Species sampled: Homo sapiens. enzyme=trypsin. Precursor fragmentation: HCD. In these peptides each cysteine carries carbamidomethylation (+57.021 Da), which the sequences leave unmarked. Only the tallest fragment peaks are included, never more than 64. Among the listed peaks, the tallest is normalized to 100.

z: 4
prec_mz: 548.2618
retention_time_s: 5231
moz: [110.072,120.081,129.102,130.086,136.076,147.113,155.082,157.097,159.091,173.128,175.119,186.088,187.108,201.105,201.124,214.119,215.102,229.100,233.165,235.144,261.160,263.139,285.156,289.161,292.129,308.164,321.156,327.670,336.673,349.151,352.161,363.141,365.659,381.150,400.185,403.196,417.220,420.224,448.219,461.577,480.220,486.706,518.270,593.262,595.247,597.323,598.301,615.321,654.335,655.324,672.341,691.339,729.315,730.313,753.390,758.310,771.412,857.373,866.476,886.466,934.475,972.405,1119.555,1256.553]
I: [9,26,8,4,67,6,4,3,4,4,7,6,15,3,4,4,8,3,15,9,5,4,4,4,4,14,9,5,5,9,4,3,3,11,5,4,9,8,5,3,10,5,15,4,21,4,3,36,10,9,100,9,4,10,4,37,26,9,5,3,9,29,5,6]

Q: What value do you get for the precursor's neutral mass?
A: The calculation (m/z − 1.00728) × 4 returns 2189.018 Da.

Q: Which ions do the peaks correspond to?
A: y1 +R 175.119, y2 +N 289.161, y3 +Q 417.220, y4 +T 518.270, y5 +P 615.321, y5(2+) 308.164, y6 +G 672.341, y6(2+) 336.673, y7 +V 771.412, y8 +Y 934.475, y11 +GGA 1119.555, b3 +NEH 381.150, b4 +V 480.220, b5 +D 595.247, b6 +Y 758.310, b7 +V 857.373, b8 +D 972.405, b8(2+) 486.706, b11(2+) +VGG 593.262, b12 +A 1256.553, y6-H2O 654.335, y6-H2O(2+) 327.670, b3-H2O 363.141, a6 730.313, int VG-CO 129.102, int GP 155.082, int VG 157.097, int GGA 186.088, int VD-CO 187.108, int VGG 214.119, int VD 215.102, int YV-CO 235.144, int YV 263.139, int VGGA 285.156, int GAY 292.129, int GGAY 349.151, int HVD 352.161, Imm-H 110.072, Imm-Y 136.076

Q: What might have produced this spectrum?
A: NEHVDYVDVGGAYVGPTQNR - confident

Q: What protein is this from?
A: Amine oxidase [flavin-containing] A (MAOA, P21397), residues 57 to 76.